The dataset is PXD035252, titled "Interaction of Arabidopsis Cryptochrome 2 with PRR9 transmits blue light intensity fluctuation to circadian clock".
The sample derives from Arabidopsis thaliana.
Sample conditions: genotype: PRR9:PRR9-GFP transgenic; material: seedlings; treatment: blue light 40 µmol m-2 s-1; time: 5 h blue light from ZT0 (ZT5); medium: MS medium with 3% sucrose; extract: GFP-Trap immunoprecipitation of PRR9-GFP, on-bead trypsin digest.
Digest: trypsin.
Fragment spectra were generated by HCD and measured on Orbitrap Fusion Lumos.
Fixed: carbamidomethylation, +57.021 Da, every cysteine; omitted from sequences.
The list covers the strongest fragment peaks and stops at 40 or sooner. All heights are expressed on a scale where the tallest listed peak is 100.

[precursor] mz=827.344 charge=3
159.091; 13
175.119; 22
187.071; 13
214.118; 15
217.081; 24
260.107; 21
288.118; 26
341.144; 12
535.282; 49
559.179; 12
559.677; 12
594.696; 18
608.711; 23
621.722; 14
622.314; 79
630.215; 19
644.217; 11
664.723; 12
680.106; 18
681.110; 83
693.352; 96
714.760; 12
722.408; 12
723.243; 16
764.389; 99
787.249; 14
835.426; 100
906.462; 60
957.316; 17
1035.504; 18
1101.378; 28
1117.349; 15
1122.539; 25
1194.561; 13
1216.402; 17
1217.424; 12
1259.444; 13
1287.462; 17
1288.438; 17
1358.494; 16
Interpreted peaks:
| m/z | ion |
|---|---|
| 159.091 | imm. W |
| 175.119 | y1 |
| 187.071 | AD internal |
| 214.118 | AAA internal |
| 217.081 | SE internal |
| 260.107 | b2 |
| 288.118 | ASE internal |
| 535.282 | y5 |
| 608.711 | b10²⁺ |
| 622.314 | y6 |
| 693.352 | y7 |
| 764.389 | y8 |
| 787.249 | b6 |
| 835.426 | y9 |
| 906.462 | y10 |
| 1035.504 | y11 |
| 1101.378 | b9 |
| 1122.539 | y12 |
| 1216.402 | b10 |
| 1287.462 | b11 |
| 1358.494 | b12 |
Likeliest peptide: VCCDDHGWADAASEAAAASGTTTR
Est. probability: 0.99
Could also be: n/a
Modifications: only the fixed ones | Elemental formula: C98H150N32O40S2 | Explained intensity: 70% | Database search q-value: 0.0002 | Observed mass: 2479.010 Da